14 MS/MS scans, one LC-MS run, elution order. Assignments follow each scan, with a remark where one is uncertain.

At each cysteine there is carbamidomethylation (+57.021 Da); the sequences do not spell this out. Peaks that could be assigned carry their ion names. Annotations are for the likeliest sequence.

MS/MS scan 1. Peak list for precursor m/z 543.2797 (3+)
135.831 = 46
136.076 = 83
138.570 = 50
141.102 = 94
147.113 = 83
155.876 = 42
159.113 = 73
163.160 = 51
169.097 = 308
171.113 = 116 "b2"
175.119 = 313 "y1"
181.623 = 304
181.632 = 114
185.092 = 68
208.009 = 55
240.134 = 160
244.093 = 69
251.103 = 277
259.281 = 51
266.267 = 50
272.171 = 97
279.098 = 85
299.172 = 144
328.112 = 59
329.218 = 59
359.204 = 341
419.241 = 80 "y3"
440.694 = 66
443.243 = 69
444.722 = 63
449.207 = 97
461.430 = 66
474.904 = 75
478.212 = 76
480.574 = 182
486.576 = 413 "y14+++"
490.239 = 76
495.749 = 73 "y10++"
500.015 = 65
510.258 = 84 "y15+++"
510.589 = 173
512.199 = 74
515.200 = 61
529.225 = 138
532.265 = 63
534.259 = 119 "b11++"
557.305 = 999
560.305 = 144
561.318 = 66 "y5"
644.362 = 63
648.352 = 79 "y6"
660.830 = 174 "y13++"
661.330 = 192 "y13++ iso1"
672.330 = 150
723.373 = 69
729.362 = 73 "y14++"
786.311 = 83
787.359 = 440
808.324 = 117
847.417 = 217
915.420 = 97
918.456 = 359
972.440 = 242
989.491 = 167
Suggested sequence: VAHSDKPGSTSAAPFR
Est. probability: 90%
Monoisotopic mass: 1626.8114 Da
Explained intensity: 20%
Bond coverage: 8 of 15
Precursor neutral mass: 1626.817 Da
Looks chimeric with: LGQDDPTPSR [z=2] - 299.172 b3; 359.204 y3; 529.225 b5; 557.305 y5; 672.330 y6; 787.359 y7; 915.420 y8; 972.440 y9

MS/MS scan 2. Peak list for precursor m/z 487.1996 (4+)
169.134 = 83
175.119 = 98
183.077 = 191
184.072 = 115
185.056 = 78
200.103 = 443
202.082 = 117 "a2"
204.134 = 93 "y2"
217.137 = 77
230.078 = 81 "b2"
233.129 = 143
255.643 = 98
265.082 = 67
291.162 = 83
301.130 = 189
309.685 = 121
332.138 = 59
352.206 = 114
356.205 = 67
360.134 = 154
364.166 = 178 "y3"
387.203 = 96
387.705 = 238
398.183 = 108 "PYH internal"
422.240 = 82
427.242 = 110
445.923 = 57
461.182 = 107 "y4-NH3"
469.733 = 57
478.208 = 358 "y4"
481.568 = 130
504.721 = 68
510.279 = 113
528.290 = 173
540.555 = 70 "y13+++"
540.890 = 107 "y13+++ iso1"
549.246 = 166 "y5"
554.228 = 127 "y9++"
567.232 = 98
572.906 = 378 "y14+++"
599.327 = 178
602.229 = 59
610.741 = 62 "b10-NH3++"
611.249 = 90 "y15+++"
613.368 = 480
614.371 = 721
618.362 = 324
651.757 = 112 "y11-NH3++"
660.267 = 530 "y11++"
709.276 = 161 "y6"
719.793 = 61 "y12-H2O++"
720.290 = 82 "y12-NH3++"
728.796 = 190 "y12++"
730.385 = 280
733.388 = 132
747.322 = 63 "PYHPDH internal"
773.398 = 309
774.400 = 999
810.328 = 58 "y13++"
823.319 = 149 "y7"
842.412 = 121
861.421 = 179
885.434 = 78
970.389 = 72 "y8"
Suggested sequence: NDPYHPDHFNCANCGK
Est. probability: 99%
Monoisotopic mass: 1944.7632 Da
Explained intensity: 33%
Bond coverage: 13 of 15
Precursor neutral mass: 1944.769 Da

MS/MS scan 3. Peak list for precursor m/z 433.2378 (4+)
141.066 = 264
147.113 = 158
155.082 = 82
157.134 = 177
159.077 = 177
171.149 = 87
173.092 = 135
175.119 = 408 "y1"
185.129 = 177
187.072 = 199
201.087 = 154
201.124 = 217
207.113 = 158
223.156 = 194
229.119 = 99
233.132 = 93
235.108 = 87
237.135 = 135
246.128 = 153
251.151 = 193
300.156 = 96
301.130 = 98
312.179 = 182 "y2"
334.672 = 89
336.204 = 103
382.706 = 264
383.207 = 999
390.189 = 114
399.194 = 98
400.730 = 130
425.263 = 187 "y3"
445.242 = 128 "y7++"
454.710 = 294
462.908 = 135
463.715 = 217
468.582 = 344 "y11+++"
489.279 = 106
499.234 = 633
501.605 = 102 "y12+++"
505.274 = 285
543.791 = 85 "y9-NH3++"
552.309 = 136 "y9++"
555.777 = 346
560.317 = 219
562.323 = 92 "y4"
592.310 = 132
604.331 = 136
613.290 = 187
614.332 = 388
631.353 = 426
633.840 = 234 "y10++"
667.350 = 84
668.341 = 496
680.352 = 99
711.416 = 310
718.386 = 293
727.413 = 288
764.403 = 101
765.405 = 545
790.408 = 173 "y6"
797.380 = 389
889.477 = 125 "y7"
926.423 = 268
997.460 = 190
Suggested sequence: GAVVHYTIVNNHIHR
Est. probability: 99%
Monoisotopic mass: 1728.9172 Da
Explained intensity: 16%
Bond coverage: 10 of 14
Precursor neutral mass: 1728.922 Da

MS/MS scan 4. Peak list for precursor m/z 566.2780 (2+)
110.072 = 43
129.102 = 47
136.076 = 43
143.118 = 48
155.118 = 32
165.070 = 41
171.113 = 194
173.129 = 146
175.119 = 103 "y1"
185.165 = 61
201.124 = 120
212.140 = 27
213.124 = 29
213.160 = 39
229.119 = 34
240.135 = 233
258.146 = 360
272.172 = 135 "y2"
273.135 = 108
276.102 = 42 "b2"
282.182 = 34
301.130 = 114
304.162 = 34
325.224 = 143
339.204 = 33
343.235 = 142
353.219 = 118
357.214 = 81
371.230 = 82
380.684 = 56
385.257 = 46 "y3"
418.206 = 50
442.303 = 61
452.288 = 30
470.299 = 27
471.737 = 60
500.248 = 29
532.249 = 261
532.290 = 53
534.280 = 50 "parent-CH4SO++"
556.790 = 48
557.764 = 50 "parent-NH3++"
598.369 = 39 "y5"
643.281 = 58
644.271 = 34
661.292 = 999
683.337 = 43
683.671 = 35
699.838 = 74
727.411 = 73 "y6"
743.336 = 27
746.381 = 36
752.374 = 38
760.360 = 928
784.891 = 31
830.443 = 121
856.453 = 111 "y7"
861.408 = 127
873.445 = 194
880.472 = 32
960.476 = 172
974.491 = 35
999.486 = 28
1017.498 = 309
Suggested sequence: M(ox)QEENVIPR
Est. probability: 90%
Monoisotopic mass: 1130.5390 Da
Explained intensity: 9%
Bond coverage: 6 of 8
Precursor neutral mass: 1130.541 Da
Looks chimeric with: LGSLVENNER [z=2] - 171.113 b2; 258.146 b3; 304.162 y2; 371.230 b4; 418.206 y3; 470.299 b5; 532.249 y4; 661.292 y5; 760.360 y6; 873.445 y7; 960.476 y8; 1017.498 y9

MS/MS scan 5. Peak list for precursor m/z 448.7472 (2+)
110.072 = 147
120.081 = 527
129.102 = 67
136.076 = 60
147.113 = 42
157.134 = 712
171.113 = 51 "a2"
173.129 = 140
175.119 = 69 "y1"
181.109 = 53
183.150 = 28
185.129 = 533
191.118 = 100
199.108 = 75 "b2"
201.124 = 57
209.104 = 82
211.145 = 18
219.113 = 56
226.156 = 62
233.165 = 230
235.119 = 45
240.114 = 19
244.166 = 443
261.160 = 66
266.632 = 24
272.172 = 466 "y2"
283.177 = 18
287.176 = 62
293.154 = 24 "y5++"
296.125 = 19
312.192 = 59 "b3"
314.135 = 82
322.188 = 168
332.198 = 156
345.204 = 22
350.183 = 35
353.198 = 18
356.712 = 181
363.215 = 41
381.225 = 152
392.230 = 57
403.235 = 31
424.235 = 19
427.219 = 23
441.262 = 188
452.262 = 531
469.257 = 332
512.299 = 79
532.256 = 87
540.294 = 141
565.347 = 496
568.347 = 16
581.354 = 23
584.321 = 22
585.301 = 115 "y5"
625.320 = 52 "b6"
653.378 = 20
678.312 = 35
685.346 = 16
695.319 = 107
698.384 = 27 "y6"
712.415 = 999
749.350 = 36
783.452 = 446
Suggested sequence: TPLPTDPR
Est. probability: 90%
Monoisotopic mass: 895.4763 Da
Explained intensity: 10%
Bond coverage: 4 of 7
Precursor neutral mass: 895.480 Da
Looks chimeric with: LAFIAHPK [z=2] - 147.113 y1; 185.129 b2; 244.166 y2; 332.198 b3; 381.225 y3; 452.262 y4; 565.347 y5; 653.378 b6; 712.415 y6; 783.452 y7

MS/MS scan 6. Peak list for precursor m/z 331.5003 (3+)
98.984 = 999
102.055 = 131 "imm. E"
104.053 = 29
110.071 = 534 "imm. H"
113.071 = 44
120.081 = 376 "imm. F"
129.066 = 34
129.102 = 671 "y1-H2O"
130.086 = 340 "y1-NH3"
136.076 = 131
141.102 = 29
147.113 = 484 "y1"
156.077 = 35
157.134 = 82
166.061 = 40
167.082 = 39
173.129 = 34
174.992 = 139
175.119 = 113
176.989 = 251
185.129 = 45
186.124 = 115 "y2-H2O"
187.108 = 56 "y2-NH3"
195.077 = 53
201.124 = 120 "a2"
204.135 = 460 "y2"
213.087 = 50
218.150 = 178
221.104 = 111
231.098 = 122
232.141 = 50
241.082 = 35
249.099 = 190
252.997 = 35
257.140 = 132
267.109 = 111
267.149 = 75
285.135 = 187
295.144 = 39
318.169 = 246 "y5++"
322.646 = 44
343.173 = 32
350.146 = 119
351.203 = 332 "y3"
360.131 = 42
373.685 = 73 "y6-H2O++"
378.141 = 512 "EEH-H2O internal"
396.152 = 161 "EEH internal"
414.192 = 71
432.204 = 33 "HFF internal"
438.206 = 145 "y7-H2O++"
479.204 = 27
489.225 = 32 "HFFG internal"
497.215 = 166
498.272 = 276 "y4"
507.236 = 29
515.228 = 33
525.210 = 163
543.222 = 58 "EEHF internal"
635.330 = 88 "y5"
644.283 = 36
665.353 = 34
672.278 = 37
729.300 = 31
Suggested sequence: VEEHFFGK
Est. probability: 99%
Monoisotopic mass: 991.4763 Da
Explained intensity: 55%
Bond coverage: 5 of 7
Precursor neutral mass: 991.479 Da

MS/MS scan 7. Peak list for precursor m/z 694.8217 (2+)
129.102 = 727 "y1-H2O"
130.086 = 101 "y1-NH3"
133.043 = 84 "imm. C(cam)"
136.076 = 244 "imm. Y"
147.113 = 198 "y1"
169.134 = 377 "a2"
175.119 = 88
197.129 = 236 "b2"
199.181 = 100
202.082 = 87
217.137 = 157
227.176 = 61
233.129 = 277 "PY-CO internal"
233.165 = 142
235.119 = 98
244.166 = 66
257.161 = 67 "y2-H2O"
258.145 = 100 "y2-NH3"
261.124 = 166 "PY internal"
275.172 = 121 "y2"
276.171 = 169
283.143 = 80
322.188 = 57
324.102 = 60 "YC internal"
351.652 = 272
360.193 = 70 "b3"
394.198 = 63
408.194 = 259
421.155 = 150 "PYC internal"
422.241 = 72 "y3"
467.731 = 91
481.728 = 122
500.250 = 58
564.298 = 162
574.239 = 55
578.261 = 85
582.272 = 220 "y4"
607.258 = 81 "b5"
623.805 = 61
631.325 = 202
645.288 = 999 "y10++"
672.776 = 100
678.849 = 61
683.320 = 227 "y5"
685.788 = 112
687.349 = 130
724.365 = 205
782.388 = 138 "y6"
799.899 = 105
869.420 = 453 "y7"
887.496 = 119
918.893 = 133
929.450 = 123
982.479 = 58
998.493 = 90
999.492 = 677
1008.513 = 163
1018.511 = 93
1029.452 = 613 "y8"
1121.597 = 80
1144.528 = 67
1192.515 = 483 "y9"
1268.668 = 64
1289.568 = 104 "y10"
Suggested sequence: VPYCSVTCFQK
Est. probability: 99%
Monoisotopic mass: 1387.6264 Da
Explained intensity: 56%
Bond coverage: 10 of 10
Precursor neutral mass: 1387.629 Da

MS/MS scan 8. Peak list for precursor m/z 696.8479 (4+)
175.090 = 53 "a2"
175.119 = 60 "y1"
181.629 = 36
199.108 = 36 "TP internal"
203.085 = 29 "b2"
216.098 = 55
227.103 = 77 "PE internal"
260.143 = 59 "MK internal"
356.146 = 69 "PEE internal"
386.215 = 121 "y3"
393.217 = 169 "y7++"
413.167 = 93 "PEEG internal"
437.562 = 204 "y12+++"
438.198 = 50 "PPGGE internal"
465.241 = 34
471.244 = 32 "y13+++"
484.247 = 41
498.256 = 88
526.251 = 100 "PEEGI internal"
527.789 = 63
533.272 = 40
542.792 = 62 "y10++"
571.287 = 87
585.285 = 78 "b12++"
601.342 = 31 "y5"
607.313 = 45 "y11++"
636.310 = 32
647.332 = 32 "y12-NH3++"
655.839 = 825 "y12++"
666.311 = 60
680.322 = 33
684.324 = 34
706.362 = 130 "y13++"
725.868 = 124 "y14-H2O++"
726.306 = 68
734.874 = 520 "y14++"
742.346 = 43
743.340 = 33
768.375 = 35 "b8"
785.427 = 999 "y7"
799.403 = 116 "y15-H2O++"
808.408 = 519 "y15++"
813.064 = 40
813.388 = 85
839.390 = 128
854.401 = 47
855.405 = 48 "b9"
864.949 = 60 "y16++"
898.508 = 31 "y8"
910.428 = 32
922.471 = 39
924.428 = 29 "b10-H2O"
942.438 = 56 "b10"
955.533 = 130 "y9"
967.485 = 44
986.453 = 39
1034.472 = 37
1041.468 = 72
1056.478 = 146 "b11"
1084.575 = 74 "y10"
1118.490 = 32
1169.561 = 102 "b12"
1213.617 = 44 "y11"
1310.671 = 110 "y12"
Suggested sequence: AMKPPGGESSNLFGTPEEGIPSSKPNR
Est. probability: 99%
Monoisotopic mass: 2783.3548 Da
Explained intensity: 80%
Bond coverage: 17 of 26
Precursor neutral mass: 2783.362 Da

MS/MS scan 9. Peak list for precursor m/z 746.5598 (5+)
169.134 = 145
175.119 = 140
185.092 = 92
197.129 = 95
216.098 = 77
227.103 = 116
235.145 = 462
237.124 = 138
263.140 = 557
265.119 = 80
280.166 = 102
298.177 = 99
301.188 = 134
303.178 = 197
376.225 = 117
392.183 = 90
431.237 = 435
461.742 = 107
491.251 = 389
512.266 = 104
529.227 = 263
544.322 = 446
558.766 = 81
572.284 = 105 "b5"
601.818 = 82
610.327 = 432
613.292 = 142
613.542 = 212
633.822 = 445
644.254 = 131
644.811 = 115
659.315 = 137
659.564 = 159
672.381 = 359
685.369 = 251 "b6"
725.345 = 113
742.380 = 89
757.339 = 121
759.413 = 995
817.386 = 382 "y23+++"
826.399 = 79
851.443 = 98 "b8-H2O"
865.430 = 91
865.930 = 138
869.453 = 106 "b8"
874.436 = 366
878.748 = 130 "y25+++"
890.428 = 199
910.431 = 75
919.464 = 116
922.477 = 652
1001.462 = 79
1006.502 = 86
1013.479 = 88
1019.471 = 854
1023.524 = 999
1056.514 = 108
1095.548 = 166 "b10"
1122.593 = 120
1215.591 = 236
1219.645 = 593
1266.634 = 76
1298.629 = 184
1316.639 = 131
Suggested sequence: SFSHLLPSPEPSPEGSYVGQHSQGLGGHYADSYLK
Est. probability: 60%
Precursor neutral mass: 3727.763 Da
Looks chimeric with: VYLDPSSQEPVTYSQLQQR [z=3] - 175.119 y1; 263.140 b2; 303.178 y2; 376.225 b3; 431.237 y3; 491.251 b4; 544.322 y4; 672.381 y5; 759.413 y6; 890.428 b8; 922.477 y7; 1019.471 b9; 1023.524 y8; 1122.593 y9; 1215.591 b11; 1219.645 y10; 1316.639 b12

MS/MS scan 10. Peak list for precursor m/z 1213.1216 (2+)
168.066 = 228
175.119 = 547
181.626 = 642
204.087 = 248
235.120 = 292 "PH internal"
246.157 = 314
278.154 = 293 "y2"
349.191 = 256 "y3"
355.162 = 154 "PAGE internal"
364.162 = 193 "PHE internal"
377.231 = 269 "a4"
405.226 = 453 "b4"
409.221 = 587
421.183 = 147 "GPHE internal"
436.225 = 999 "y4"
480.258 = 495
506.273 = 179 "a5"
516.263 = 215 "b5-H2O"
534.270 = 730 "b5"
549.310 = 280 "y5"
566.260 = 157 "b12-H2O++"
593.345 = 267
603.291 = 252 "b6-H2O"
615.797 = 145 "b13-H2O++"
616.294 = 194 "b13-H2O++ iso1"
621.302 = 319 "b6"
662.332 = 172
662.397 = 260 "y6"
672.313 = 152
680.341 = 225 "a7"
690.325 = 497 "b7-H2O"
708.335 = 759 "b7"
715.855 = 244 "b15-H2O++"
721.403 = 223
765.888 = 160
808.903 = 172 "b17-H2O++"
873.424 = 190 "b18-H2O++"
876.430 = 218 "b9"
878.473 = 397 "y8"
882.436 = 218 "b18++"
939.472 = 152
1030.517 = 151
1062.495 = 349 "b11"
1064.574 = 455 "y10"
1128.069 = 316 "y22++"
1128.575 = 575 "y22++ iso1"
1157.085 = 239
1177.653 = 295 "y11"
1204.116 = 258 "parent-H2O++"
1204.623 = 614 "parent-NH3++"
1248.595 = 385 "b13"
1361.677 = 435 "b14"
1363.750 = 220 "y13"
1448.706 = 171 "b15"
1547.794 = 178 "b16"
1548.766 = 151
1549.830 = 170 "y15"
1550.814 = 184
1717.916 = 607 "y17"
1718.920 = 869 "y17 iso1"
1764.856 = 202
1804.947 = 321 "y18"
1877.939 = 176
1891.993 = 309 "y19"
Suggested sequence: LGPHESSPAGESVISVSELISAMK
Est. probability: 99%
Monoisotopic mass: 2424.2206 Da
Explained intensity: 74%
Bond coverage: 16 of 23
Precursor neutral mass: 2424.229 Da

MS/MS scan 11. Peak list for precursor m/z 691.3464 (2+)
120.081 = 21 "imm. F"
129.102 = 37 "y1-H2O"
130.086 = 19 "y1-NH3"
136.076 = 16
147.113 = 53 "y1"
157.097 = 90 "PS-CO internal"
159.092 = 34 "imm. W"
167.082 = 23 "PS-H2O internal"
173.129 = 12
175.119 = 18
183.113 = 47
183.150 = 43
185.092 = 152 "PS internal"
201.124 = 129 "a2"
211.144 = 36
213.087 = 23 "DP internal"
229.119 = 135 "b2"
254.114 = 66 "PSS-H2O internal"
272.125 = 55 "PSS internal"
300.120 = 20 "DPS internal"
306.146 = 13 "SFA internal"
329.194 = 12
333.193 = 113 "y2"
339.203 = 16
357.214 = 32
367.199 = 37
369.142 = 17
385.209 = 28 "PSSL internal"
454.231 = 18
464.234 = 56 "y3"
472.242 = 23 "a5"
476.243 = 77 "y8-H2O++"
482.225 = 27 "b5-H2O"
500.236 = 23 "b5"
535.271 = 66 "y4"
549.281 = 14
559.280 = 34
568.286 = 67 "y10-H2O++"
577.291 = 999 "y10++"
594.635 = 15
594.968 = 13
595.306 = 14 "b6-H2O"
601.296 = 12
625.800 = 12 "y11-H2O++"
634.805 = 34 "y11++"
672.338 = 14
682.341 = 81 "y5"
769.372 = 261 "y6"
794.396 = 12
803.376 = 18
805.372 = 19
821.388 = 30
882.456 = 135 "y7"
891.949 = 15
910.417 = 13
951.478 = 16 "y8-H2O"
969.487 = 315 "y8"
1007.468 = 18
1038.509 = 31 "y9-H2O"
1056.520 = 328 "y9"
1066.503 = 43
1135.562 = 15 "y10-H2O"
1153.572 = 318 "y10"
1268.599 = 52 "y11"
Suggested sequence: IDPSSLSFAMWK
Est. probability: 99%
Monoisotopic mass: 1380.6748 Da
Explained intensity: 87%
Bond coverage: 11 of 11
Precursor neutral mass: 1380.678 Da

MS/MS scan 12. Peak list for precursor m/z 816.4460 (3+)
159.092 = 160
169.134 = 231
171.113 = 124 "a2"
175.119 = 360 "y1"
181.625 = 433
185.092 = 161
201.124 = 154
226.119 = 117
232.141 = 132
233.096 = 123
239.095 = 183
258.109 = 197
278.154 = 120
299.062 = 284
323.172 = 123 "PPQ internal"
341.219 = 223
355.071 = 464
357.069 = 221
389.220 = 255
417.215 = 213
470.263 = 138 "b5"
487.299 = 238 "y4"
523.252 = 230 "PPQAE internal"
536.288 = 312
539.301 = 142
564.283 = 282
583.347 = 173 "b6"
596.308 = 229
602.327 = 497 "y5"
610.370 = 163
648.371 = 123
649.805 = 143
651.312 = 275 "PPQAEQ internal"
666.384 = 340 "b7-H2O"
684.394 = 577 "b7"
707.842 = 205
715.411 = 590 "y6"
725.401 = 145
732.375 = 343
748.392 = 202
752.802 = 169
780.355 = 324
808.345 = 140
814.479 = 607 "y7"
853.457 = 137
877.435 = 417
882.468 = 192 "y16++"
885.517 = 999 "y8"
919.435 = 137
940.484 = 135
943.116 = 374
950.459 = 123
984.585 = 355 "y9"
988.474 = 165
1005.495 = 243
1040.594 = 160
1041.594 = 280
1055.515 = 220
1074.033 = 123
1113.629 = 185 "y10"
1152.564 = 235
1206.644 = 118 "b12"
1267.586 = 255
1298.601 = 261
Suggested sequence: TPSLALTPPQAEQEVAVLDVNVR
Est. probability: 99%
Monoisotopic mass: 2446.3068 Da
Explained intensity: 38%
Bond coverage: 12 of 22
Precursor neutral mass: 2446.316 Da
Looks chimeric with: FVHLLDQSDQDFQEELDLMK [z=3] - 278.154 y2; 610.370 b5; 725.401 b6; 748.392 y6; 853.457 b7; 877.435 y7; 940.484 b8; 1005.495 y8; 1055.515 b9; 1152.564 y9; 1267.586 y10; 1298.601 b11

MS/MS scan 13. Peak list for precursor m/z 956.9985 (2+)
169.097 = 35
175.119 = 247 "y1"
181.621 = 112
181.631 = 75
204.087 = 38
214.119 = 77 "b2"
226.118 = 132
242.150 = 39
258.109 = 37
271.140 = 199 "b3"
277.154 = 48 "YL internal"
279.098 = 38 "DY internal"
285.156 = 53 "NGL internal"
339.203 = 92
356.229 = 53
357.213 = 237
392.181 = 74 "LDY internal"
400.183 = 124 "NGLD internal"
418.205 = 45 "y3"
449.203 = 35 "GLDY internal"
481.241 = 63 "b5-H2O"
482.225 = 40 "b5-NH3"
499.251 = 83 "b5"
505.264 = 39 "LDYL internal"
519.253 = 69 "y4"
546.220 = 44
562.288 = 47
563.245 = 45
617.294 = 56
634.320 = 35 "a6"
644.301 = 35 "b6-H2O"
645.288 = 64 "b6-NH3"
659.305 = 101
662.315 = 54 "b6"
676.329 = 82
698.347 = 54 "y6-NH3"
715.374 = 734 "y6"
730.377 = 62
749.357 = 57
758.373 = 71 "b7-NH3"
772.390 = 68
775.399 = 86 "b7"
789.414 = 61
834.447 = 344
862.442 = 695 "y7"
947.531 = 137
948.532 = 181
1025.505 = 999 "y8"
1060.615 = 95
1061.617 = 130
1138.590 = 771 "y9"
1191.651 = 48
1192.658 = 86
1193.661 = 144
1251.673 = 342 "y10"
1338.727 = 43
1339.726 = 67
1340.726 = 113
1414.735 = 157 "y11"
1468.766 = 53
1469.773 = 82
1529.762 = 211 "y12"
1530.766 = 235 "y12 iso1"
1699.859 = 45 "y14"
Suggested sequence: VNGLDYLLYFPVTQDR
Est. probability: 99%
Monoisotopic mass: 1911.9731 Da
Explained intensity: 66%
Bond coverage: 12 of 15
Precursor neutral mass: 1911.982 Da
Looks chimeric with: LAMQEFMILPVGASTFR [z=2] - 834.447 y8; 947.531 y9; 1060.615 y10; 1191.651 y11; 1338.727 y12

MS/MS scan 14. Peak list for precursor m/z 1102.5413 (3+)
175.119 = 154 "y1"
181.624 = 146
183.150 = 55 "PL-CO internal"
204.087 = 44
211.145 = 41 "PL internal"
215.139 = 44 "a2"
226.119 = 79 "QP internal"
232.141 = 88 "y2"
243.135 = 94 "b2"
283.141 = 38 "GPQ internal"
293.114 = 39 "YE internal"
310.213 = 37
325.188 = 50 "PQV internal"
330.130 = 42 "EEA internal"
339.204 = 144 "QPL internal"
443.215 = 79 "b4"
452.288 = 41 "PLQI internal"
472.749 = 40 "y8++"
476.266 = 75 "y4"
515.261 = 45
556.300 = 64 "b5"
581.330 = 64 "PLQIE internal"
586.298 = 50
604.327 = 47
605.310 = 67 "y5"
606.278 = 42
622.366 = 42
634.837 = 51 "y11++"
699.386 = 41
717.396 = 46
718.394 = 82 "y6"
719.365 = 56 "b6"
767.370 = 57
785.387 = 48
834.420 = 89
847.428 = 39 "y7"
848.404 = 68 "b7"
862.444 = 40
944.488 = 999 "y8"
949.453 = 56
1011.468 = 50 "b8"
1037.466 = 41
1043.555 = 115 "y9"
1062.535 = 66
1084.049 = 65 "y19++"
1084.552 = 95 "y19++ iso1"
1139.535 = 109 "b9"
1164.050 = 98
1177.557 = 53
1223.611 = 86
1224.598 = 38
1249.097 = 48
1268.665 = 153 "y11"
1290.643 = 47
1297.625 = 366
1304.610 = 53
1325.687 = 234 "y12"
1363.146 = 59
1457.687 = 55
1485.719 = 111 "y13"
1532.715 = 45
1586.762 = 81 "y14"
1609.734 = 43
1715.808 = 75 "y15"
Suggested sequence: LEEALYEYQPLQIETCGPQVPELEMLGR
Est. probability: 99%
Monoisotopic mass: 3304.5996 Da
Explained intensity: 66%
Bond coverage: 20 of 27
Precursor neutral mass: 3304.602 Da

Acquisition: The sample derives from Cricetulus griseus. The protein sample was treated with trypsin for digestion. The measurements used Orbitrap Eclipse as the mass spectrometer and HCD for fragmentation.